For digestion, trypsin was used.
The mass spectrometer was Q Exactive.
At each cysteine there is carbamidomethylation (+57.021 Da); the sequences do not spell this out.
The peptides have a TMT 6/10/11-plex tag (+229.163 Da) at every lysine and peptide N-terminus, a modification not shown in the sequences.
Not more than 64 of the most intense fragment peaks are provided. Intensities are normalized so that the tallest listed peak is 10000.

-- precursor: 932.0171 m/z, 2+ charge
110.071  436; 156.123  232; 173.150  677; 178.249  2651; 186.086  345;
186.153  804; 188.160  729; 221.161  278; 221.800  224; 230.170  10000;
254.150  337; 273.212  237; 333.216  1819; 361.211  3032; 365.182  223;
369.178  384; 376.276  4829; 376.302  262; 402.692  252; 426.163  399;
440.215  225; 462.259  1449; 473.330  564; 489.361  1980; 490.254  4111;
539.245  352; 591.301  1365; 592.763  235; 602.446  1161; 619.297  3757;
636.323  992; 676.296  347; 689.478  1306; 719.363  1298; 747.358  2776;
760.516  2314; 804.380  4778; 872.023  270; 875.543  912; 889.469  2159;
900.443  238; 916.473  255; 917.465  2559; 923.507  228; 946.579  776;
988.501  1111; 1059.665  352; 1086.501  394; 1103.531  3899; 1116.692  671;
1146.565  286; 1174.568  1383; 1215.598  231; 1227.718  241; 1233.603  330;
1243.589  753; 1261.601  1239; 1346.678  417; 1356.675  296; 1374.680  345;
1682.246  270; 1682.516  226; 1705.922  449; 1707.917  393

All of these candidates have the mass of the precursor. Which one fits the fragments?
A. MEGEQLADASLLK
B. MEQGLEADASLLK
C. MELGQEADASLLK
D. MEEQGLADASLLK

Result: D, MEEQGLADASLLK.

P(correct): 99%
Peaks accounted for: {"internal-QG": 186.086, "tag ion": 230.170, "a(1)": 333.216, "b(1)": 361.211, "y(1)": 376.276, "a(2)": 462.259, "y(2)": 489.361, "b(2)": 490.254, "a(3)": 591.301, "y(3)": 602.446, "b(3)": 619.297, "y(4)": 689.478, "a(4)": 719.363, "b(4)": 747.358, "y(5)": 760.516, "b(5)": 804.380, "y(6)": 875.543, "a(6)": 889.469, "b(6)-NH3": 900.443, "b(6)": 917.465, "precursor-NH3++": 923.507, "y(7)": 946.579, "b(7)": 988.501, "y(8)": 1059.665, "b(8)-NH3": 1086.501, "b(8)": 1103.531, "y(9)": 1116.692, "a(9)": 1146.565, "b(9)": 1174.568, "y(10)-NH3": 1227.718, "a(10)": 1233.603, "b(10)-H2O": 1243.589, "b(10)": 1261.601, "a(11)": 1346.678, "b(11)-H2O": 1356.675, "b(11)": 1374.680}